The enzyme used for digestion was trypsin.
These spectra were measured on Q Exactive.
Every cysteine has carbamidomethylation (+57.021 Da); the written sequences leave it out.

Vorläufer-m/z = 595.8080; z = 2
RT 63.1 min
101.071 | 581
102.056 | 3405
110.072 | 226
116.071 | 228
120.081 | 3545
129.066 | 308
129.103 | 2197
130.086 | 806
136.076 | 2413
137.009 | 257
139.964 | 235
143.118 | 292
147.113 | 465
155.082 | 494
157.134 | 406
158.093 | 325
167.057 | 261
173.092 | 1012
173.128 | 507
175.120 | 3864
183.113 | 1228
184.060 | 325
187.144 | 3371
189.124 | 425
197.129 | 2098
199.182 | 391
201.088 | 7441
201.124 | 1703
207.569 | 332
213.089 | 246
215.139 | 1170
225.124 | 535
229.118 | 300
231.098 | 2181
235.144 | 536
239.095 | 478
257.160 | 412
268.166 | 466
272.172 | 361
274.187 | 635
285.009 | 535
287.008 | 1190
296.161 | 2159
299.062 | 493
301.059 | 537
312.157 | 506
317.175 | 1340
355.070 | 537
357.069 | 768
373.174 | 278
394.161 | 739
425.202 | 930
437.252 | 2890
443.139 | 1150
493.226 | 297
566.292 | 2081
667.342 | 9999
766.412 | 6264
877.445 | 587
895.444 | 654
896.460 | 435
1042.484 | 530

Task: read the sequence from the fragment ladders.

The uncharged mass of the precursor at m/z 595.8080 (2+) is 1189.601 Da.

The y series goes from the C-terminus, and its starting value is water plus a proton (19.018):
y1 175.120: +156.102 = R
y2 274.187: +99.067 = V
y3 437.252: +163.065 = Y
y4 566.292: +129.040 = E
y5 667.342: +101.050 = T
y6 766.412: +99.070 = V
y7 895.444: +129.032 = E
Final y -> MH+: 295.16 = residues not identified by this step

b-ion series, N-terminus onward, starting at 1.007 (a proton):
b ion 225.124: +224.117 = residues not identified by this step
b ion 296.161: +71.037 = A
b ion 425.202: +129.041 = E

Combined: <gap 224.117>AEVTEYVR. These steps give only the mass of each gap.

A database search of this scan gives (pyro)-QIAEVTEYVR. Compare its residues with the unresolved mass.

Gap 224.117 -> (pyro)-QI (224.116)
The whole peptide comes to 1189.598 Da, against 1189.601 measured.

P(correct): 0.99
Annotation:
175.120  y1
274.187  y2
437.252  y3
566.292  y4
667.342  y5
766.412  y6
895.444  y7
225.124  b2
296.161  b3
425.202  b4
158.093  y1-NH3
257.160  y2-NH3
877.445  y7-H2O
197.129  a2
268.166  a3
173.092  AE-CO internal
173.128  VT-CO internal
183.113  VT-H2O internal
201.088  AE internal
201.124  VT internal
213.089  TE-H2O internal
229.118  EV internal
231.098  TE internal
394.161  TEY internal
493.226  VTEY internal
101.071  imm(Q)
102.056  imm(E)
136.076  imm(Y)